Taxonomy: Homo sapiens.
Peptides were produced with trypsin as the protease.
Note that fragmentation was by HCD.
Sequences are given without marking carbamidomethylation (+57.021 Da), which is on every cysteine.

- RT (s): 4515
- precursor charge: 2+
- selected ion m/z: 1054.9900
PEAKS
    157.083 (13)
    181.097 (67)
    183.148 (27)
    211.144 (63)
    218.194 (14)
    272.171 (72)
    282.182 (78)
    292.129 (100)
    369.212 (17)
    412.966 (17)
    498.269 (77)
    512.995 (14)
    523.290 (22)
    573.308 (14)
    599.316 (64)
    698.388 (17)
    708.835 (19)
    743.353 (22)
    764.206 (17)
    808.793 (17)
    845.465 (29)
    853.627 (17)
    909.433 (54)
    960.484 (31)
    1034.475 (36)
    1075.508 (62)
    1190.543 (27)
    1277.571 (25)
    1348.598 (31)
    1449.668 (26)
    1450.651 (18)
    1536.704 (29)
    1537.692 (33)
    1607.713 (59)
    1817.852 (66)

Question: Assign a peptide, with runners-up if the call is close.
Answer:
1. YQPLASTASDN[Deamidated]DFVTPEPR, 0.99

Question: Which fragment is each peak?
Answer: internal PL-28 = 183.15 | internal PL = 211.14 | y2 = 272.17 | internal PLA = 282.18 | b2 = 292.13 | internal PLAS = 369.21 | y4 = 498.27 | b5 = 573.31 | y5 = 599.32 | y6 = 698.39 | y7 = 845.47 | y17(2+) = 909.43 | y8 = 960.48 | b10 = 1034.48 | y9 = 1075.51 | y10 = 1190.54 | y11 = 1277.57 | y12 = 1348.60 | y13 = 1449.67 | y14 = 1536.70 | y15 = 1607.71 | y17 = 1817.85